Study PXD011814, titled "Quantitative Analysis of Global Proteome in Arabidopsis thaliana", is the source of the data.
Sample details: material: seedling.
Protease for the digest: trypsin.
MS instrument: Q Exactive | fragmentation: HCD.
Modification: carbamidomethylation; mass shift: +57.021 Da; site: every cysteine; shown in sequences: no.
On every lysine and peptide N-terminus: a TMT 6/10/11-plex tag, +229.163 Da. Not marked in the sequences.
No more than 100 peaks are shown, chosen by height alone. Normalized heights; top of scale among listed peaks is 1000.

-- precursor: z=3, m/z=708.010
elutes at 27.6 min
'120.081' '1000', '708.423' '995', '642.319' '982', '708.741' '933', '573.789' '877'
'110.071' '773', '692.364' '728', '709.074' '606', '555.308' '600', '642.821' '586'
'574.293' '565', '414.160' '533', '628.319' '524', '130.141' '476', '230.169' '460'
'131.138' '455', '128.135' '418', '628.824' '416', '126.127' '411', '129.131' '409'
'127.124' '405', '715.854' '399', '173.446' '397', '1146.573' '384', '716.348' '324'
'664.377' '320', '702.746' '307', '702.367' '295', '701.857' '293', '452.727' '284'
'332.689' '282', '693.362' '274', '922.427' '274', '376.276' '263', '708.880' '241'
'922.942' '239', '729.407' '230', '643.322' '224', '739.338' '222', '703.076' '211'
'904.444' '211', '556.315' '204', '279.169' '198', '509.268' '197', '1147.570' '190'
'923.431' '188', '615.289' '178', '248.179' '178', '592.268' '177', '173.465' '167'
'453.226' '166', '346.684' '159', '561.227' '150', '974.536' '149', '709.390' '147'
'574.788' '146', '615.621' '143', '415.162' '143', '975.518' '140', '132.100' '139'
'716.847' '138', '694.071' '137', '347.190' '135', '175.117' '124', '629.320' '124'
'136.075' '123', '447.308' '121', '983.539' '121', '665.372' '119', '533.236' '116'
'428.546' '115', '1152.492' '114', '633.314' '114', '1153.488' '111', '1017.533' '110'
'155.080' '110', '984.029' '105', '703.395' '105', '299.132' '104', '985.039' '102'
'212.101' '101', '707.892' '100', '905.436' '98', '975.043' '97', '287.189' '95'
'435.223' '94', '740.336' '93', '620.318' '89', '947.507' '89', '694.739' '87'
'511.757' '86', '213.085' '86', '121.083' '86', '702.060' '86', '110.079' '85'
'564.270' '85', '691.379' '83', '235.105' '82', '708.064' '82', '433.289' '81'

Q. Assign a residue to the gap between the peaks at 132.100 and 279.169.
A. The residue matching the gap of 147.069 is phenylalanine (F), residue mass 147.068.

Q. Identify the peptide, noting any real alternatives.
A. GPGGGHPDLEHFPGGSDFI
Conf.: 99%

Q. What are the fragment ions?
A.
ion	m/z
imm(H)	110.071
imm(F)	120.081
imm(F) isotope	121.083
reporter	126.127
reporter	127.124
reporter	128.135
reporter	129.131
reporter	130.141
reporter	131.138
y1+	132.100
int PG	155.080
int PGG	212.101
int PD	213.085
tag ion	230.169
y2+	279.169
b1+	287.189
int PGGS	299.132
b6++	346.684
b6++ isotope	347.190
int PGGSD	414.160
int PGGSD isotope	415.162
b8++	452.727
b8++ isotope	453.226
b9++	509.268
b5+	555.308
b5+ isotope	556.315
int PGGSDF	561.227
b10++	573.789
b10++ isotope	574.293
int PDLEH	592.268
b11-H2O++	633.314
b11++	642.319
b11++ isotope	642.821
b11++ 2nd isotope	643.322
b6+	692.364
b6+ isotope	693.362
b12++	715.854
int PDLEHF	739.338
int PDLEHF isotope	740.336
b8+	904.444
b17++	922.427
b9+	1017.533
b10+	1146.573
b10+ isotope	1147.570

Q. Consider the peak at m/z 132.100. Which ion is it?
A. The peak at m/z 132.100 is y1+: the last residue (I), charge 1+.